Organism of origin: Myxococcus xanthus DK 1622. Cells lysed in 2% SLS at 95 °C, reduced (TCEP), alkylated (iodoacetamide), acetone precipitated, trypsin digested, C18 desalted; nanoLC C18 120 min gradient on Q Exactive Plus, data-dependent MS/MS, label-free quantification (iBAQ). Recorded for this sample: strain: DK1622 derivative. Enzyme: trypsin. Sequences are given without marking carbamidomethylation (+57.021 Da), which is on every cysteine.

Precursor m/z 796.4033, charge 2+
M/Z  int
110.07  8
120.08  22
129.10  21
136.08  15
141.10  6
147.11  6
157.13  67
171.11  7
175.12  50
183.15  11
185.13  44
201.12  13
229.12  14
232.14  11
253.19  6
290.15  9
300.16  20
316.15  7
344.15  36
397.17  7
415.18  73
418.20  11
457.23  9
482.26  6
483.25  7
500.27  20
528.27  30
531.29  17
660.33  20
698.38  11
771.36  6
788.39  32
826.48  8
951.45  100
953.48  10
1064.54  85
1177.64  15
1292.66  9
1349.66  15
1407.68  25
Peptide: AIDDIIYQEIQDR - 99%
Elemental formula: C69H110N18O25; Theoretical neutral mass: 1590.7890 Da; Share of listed intensity explained: 80%; Backbone bonds with an ion: 11 of 12; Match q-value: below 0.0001; Source protein: Cytochrome P450 family protein (MXAN_3943, Q1D5F0); Position in protein: 245-257; Organism: Myxococcus xanthus
Fragment ions:
175.12: y1
290.15: y2
418.20: y3
531.29: y4
660.33: y5
788.39: y6
951.45: y7
1064.54: y8
1292.66: y10
1407.68: y11
185.13: b2
300.16: b3
415.18: b4
528.27: b5
771.36: y6-NH3
397.17: b4-H2O
157.13: a2
500.27: a5
201.12: internal-ID-CO
229.12: internal-ID
344.15: internal-IDD
457.23: internal-IDDI
136.08: Imm-Y